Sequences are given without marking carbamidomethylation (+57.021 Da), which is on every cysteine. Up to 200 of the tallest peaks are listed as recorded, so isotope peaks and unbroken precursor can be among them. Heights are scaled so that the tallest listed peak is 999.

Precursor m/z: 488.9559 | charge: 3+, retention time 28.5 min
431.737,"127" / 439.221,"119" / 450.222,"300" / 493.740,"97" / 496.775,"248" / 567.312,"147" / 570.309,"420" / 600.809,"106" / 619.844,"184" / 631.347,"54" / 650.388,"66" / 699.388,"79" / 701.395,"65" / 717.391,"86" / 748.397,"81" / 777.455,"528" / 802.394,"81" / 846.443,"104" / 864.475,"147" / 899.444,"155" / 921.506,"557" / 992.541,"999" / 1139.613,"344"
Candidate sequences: {"IIVFAGSPIKYEK": "confident, 99%"}
Precursor mass error: +4.8 ppm; Explained intensity: 71%; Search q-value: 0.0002; Observed mass: 1463.846 Da; Order not fixed by the main ion series: G6-S7, P8-I9, Y11-K13
Peak labels:
439.22,y3
567.31,y4
777.46,y6
921.51,y8
992.54,y9
496.78,y9++
1139.61,y10
570.31,y10++
619.84,y11++
631.35,int(PIKYE)

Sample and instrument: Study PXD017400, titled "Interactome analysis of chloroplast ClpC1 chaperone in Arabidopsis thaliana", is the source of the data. Taxonomy: Arabidopsis thaliana. Cleavage enzyme: trypsin. The mass spectrometer used for acquisition was Q Exactive.